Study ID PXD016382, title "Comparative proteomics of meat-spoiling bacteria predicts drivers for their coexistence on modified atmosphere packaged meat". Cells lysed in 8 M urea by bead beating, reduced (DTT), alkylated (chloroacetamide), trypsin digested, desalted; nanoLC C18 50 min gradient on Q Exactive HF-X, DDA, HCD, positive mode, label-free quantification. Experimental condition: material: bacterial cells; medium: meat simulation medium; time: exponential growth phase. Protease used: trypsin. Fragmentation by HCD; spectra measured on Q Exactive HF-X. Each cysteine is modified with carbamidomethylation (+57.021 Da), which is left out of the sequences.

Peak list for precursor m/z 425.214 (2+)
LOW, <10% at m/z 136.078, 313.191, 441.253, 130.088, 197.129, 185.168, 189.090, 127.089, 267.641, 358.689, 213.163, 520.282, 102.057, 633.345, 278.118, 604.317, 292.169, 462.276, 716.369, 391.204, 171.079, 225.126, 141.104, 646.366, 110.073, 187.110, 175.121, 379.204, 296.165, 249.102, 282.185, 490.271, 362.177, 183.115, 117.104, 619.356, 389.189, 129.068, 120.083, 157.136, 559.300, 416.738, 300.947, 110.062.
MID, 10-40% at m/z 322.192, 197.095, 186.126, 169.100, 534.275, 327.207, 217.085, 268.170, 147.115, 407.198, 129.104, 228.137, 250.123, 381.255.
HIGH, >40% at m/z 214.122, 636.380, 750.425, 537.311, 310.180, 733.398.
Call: TDVPDFR
P(correct): 0.30
Precursor neutral mass: 848.413 Da
Peak assignments: 120.083 immonium F, 175.121 y1, 189.090 a2, 217.085 b2, 267.641 y4 2+, 322.192 y2, 534.275 y4, 633.345 y5